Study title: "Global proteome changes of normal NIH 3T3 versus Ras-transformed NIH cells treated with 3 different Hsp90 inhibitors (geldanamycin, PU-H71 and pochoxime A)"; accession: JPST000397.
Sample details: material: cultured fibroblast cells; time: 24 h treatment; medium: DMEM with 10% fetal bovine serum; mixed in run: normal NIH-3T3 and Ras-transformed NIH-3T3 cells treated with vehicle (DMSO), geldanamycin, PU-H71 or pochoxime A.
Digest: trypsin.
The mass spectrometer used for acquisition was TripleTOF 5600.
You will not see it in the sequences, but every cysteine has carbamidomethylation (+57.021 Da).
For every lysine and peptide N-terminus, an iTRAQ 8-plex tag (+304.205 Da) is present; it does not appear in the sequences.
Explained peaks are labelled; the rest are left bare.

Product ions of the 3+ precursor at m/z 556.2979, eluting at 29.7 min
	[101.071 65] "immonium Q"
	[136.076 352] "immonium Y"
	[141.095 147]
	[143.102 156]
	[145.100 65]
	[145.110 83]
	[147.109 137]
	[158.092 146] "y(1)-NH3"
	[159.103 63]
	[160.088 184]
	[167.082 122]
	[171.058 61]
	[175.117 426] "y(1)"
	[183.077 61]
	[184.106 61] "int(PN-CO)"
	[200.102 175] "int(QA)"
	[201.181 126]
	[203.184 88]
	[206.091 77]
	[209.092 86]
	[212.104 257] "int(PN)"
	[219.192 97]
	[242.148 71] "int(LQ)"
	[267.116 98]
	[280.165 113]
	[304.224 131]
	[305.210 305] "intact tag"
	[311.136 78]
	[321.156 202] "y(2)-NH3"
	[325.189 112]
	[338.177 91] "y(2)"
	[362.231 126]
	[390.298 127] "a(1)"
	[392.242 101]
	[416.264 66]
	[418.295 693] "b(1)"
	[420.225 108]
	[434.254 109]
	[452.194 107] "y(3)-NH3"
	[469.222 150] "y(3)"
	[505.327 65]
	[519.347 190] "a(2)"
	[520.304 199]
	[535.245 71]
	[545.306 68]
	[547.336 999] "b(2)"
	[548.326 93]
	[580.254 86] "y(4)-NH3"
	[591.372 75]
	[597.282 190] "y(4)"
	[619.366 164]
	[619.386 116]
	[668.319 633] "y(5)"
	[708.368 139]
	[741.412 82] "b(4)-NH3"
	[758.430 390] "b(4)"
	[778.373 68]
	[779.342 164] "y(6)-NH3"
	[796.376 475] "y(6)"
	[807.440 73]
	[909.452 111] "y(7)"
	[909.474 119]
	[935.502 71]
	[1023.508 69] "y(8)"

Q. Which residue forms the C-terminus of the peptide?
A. R, arginine.

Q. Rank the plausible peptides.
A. LEPNLQAQMYR, near certain

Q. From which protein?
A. AP-2 complex subunit alpha-2 (Ap2a2, P17427), residues 906 to 916.

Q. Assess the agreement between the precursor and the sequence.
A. Computed m/z 556.3011, giving -5.8 ppm error.

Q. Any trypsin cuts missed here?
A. No missed sites.

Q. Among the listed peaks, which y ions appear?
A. y1, y2, y3, y4, y5, y6, y7 and y8.